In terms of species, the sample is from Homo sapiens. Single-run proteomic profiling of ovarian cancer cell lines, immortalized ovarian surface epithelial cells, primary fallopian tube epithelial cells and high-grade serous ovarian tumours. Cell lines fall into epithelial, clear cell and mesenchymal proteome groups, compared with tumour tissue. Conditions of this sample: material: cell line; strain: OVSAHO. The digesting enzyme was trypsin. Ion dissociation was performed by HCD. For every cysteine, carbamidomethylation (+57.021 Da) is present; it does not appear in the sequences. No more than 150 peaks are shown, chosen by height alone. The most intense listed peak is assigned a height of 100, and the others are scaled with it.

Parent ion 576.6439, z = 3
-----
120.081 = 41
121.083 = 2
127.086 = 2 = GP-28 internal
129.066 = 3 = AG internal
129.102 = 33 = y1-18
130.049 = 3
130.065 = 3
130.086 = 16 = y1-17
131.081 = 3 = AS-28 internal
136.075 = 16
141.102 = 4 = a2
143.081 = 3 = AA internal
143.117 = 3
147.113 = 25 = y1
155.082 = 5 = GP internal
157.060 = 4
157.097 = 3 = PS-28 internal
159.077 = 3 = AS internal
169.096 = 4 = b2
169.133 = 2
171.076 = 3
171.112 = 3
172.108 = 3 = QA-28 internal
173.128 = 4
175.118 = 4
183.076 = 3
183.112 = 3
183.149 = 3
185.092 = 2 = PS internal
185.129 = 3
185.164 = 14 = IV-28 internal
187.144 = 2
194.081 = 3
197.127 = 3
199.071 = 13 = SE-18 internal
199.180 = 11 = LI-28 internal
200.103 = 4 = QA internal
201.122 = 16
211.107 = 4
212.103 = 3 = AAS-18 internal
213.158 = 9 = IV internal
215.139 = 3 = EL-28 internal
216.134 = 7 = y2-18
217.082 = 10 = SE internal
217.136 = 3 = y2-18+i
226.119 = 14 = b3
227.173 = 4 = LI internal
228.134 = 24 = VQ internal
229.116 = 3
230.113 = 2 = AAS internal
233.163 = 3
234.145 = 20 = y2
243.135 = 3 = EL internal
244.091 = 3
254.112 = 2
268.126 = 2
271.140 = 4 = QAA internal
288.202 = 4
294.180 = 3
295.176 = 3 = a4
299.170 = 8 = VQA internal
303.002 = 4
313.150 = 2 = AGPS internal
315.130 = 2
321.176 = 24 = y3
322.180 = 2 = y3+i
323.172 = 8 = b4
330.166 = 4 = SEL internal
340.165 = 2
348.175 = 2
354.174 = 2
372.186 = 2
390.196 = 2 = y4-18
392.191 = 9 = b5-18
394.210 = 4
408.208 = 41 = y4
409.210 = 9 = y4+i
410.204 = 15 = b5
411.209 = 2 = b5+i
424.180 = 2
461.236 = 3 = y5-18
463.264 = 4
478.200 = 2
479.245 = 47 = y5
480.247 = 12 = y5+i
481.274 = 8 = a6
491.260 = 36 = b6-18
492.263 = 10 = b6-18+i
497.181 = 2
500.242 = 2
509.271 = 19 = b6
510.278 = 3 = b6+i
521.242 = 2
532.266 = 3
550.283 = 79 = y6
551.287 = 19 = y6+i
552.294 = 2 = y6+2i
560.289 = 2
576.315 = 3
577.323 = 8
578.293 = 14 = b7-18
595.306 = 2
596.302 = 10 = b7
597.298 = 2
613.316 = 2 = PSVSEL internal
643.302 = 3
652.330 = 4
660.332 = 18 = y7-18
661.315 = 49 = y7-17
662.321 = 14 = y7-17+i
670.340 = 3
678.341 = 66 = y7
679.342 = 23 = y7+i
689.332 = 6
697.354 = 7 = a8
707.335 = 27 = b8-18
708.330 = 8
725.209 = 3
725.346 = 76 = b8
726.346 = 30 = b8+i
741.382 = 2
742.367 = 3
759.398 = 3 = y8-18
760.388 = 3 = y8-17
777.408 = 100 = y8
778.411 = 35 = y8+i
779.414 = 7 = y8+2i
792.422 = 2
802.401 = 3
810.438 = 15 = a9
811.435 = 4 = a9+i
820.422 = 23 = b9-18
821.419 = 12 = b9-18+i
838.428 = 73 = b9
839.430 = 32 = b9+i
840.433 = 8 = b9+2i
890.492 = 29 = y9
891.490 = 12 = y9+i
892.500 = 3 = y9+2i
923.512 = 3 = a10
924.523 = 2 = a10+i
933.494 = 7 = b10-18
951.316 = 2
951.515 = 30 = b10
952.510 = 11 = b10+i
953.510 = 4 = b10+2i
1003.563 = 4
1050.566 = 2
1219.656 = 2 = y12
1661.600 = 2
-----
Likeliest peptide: PAGPSVSELIVQAASSSK
ID confidence: secure, 99%
PTMs: none
Elemental formula: C74H126N20O27
Monoisotopic mass: 1726.9101 Da
Bonds covered: 16 of 17
Protein's organism: Homo sapiens
Observed mass: 1726.910 Da